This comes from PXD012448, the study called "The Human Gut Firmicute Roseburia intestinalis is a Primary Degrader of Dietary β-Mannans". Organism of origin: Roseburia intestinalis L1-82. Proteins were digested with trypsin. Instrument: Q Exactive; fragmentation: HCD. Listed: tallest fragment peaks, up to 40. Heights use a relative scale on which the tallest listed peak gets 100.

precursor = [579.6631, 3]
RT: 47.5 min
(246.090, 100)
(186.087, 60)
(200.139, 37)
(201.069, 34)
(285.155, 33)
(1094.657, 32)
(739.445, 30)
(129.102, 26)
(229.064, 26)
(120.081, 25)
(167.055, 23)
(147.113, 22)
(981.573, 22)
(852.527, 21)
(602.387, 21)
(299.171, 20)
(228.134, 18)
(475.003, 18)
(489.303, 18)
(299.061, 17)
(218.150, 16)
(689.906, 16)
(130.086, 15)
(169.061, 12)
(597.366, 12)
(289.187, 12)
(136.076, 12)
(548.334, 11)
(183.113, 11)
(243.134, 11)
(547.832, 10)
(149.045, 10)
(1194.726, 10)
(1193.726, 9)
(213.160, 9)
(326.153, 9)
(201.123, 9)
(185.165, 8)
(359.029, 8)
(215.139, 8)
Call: MNIGQVLEIHLSLAAK, confident, 99%
Mass error: +1.1 ppm
Backbone bonds with an ion: 12 of 15
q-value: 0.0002
Neutral mass: 1735.967 Da
Residues whose order the peaks leave open: M1-N2, G4-Q5, S12-L13
Labelled peaks: y1-H2O+ at 129.10, y1-NH3+ at 130.09, y1+ at 147.11, int VL-CO at 185.17, int GQ at 186.09, y2-H2O+ at 200.14, y2-NH3+ at 201.12, int VL at 213.16, int LE-CO at 215.14, y2+ at 218.15, int NI at 228.13, b2-NH3+ at 229.06, int LE at 243.13, b2+ at 246.09, int NIG at 285.16, y3+ at 289.19, int IGQ at 299.17, y5+ at 489.30, y10++ at 547.83, y10++ M+1 at 548.33, y11++ at 597.37, y6+ at 602.39, y13++ at 689.91, y7+ at 739.45, y8+ at 852.53, y9+ at 981.57, y10+ at 1094.66, y11+ at 1193.73, y11+ M+1 at 1194.73